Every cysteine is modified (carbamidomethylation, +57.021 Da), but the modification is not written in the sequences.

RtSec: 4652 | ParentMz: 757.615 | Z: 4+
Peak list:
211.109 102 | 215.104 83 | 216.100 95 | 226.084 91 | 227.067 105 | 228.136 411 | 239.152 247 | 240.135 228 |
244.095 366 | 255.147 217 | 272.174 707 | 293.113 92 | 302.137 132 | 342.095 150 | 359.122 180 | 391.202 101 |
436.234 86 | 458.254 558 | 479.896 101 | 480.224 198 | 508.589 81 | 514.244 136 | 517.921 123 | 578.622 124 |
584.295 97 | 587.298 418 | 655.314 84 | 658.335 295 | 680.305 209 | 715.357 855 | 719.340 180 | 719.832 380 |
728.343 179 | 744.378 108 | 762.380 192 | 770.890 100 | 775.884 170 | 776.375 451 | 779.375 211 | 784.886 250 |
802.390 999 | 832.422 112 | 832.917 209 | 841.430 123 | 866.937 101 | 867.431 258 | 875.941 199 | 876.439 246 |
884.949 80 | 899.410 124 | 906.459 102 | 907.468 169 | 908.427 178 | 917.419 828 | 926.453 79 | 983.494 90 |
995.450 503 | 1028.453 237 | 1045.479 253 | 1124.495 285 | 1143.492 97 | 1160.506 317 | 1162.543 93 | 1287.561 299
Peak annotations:
802.39: y7
715.36: y6
917.42: y8
272.17: y2
458.25: y3
776.38: b13-NH3²⁺
587.30: y4
719.83: b12-NH3²⁺
244.10: internal DQ
1160.51: y10
658.34: y5
1045.48: y9
784.89: b13²⁺
239.15: b2-H2O
876.44: b15-NH3²⁺
1028.45: y9-NH3
240.14: b2-NH3
255.15: y2-NH3
832.92: b14-NH3²⁺
875.94: b15-H2O²⁺
359.12: internal DQD
719.34: b12-H2O²⁺
728.34: b12²⁺
775.88: b13-H2O²⁺
302.14: internal SVD
899.41: y8-H2O
841.43: b14²⁺
832.42: b14-H2O²⁺
216.10: internal SGA
655.31: b11-NH3²⁺
215.10: internal VD
884.95: b15²⁺
Top hit: QKAEVYSHVHM[Oxidation]ELISVDQDSGAEWPR (99%)
Modified residues: oxidation on M11
Bond coverage: 13 of 25
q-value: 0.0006
Observed mass: 3026.431 Da
Residues whose order the peaks leave open: Q1-E12, P25-R26
Likely also present: LNYESEVEDNFR, charge 2, m/z 757.85; its peaks: b2 228.14, b3 391.20, y3 436.23, y5 680.31, y6 779.38, y8 995.45, y9 1124.50, y10 1287.56

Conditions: Derived from Bombyx mori. Recorded for this sample: material: whole animal; time: egg, freshly laid (white); stage: egg. Proteolysis was carried out with trypsin. Mass spectrometer Orbitrap Exploris 480, fragmentation HCD.